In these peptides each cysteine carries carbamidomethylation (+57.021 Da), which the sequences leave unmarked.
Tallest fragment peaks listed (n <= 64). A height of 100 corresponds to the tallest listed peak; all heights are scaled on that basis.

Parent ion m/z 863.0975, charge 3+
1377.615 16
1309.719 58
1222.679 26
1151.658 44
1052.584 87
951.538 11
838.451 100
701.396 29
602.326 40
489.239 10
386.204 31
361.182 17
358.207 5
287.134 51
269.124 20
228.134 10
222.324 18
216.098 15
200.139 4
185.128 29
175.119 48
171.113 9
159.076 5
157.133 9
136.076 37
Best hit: ASQVFSTAEDNQSAVTIHVLQGER [high, 99%]
Chemical formula: C109H175N33O40; Calculated mass: 2586.2674 Da; Matched intensity: 85%; Backbone bonds with an ion: 14 of 23; Neutral mass: 2586.271 Da; Order not shown by the fragments: A1-S2, F5-Q12, G22-E23
Annotation:
* 838.45 = y7
* 1052.58 = y9
* 1309.72 = y12
* 287.13 = b3
* 175.12 = y1
* 1151.66 = y10
* 602.33 = y5
* 386.20 = b4
* 701.40 = y6
* 1222.68 = y11
* 269.12 = b3-H2O
* 361.18 = y3
* 216.10 = internal SQ
* 951.54 = y8
* 228.13 = internal QV
* 489.24 = y4
* 171.11 = internal AV
* 358.21 = a4
* 159.08 = b2
* 200.14 = internal QV-CO

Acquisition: The digest was prepared with trypsin. The instrument was Q Exactive.